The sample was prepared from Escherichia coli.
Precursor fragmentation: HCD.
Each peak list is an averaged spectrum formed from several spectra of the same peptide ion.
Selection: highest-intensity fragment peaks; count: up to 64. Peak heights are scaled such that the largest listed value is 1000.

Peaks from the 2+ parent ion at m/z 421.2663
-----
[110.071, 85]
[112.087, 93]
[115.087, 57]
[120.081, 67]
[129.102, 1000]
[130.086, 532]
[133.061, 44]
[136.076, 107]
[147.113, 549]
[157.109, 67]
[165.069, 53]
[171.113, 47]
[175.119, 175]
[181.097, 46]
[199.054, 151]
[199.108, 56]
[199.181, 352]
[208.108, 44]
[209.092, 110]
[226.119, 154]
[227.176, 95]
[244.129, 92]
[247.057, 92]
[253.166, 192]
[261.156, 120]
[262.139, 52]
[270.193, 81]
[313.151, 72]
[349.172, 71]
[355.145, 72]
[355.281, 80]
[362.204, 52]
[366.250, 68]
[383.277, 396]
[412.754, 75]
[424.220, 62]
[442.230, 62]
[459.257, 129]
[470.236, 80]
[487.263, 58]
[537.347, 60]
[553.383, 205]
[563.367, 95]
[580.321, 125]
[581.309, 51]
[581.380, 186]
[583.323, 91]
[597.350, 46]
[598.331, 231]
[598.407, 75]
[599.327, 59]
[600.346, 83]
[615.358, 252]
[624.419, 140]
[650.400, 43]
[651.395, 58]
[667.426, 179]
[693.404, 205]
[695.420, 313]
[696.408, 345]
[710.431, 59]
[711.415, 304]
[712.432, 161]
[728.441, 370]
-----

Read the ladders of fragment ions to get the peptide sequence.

The uncharged mass of the precursor at m/z 421.2663 (2+) is 840.518 Da.

Starting from water plus a proton (19.018), the y series reads from the C-terminus:
y1 147.113: +128.095 = K
y2 261.156: +114.043 = N
y3 362.204: +101.048 = T
y4 459.257: +97.053 = P
y5 615.358: +156.101 = R
y6 728.441: +113.083 = L/I
Interval from the last y ion to the full peptide (MH+): 113.08 = L/I

Stepping through the b ions from the N-terminus, beginning from a proton (1.007):
b2 227.176: +226.169 = a gap consistent with L/I + L/I
b3 383.277: +156.101 = R
b5 581.380: +198.103 = tentatively P + T, order unknown
b6 695.420: +114.040 = N
From: last b ion; to: whole peptide (MH+ - H2O); difference: 128.09 = K

Result: LLRPTNK, 840.518 Da (calculated). The ladders do not distinguish L from I.

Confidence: 99%
Interpreted peaks: imm. R-NH3 at 112.087, y1-H2O at 129.102, y1-NH3 at 130.086, y1 at 147.113, PT-CO internal at 171.113, PT-H2O internal at 181.097, PT internal at 199.108, a2 at 199.181, b2 at 227.176, y2-NH3 at 244.129, y2 at 261.156, LR internal at 270.193, PTN internal at 313.151, a3 at 355.281, y3 at 362.204, b3-NH3 at 366.250, b3 at 383.277, precursor-NH3^2 at 412.754, y4-NH3 at 442.230, y4 at 459.257, a5 at 553.383, b5-H2O at 563.367, b5 at 581.380, y5-H2O at 597.350, y5-NH3 at 598.331, y5-NH3 iso1 at 599.327, y5 at 615.358, a6 at 667.426, b6 at 695.420, y6-H2O at 710.431, y6-NH3 at 711.415, y6 at 728.441